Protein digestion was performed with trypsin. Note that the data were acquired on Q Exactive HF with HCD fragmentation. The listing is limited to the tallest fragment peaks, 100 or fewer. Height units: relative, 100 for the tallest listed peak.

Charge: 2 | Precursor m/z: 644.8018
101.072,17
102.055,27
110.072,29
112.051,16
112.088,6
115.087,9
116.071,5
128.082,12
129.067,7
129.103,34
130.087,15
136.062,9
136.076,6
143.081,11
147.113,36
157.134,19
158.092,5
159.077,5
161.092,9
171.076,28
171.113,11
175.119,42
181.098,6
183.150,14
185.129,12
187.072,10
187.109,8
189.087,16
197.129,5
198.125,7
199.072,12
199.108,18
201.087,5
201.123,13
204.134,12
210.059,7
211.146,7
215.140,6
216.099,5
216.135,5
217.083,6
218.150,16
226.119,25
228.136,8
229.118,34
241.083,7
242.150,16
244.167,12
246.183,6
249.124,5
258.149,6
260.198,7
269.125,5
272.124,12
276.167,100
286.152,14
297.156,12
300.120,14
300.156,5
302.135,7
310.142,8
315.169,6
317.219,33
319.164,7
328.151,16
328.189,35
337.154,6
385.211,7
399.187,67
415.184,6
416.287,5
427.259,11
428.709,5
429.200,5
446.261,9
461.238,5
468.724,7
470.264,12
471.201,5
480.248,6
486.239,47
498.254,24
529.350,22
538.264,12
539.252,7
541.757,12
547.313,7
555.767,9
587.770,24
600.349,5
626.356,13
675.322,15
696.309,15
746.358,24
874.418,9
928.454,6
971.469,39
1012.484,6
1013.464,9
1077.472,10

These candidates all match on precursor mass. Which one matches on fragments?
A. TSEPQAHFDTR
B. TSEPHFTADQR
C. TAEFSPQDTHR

Answer A: TSEPQAHFDTR. Series b and y, matched ions: 10 for A, 6 for B and 2 for C.

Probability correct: 99%
Matched peaks:
175.119 → y1
276.167 → y2
538.264 → y4
675.322 → y5
746.358 → y6
874.418 → y7
971.469 → y8
486.239 → y8^2
189.087 → b2
415.184 → b4
158.092 → y1-NH3
428.709 → y7-H2O^2
429.200 → y7-NH3^2
541.757 → y9-H2O^2
171.076 → b2-H2O
300.120 → b3-H2O
161.092 → a2
297.156 → PQA internal
471.201 → AHFD internal
696.309 → PQAHFD internal
101.072 → imm(Q)
102.055 → imm(E)
110.072 → imm(H)
112.088 → imm(R-NH3)